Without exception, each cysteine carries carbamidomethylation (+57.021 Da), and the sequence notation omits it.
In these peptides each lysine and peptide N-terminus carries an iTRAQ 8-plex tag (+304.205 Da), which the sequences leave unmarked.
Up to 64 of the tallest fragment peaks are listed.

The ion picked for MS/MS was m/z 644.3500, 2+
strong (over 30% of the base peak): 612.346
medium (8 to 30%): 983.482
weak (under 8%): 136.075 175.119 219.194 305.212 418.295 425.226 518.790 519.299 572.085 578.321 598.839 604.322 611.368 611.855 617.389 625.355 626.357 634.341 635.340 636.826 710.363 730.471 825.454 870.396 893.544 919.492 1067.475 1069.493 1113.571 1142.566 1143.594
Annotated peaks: 175.119 [y1]; 710.363 [y5]; 870.396 [y6]; 418.295 [b1]; 578.321 [b2]; 1113.571 [b6]; 612.346 [precursor-CH4SO++]; 635.340 [precursor-H2O++]; 305.212 [intact tag]
First choice: LCQFM(ox)LR
Estimated confidence: 90%
Mass error: +5.6 ppm
Share of listed intensity explained: 70%
Protein: Aminoacyl-transfer RNA synthetases class-II family profile domain-containing protein (PHATRDRAFT_44902, B7FW24)
Residues: 327-333

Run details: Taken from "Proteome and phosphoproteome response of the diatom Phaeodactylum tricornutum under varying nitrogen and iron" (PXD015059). This one is from Phaeodactylum tricornutum. Trypsin digestion, iTRAQ 8-plex labelling, fractionation, IMAC phosphopeptide enrichment for phospho runs, LC-MS/MS on LTQ Orbitrap Velos or Velos Pro. Experimental condition: material: cells. The digestion used trypsin. For these measurements the instrument was LTQ Orbitrap Velos.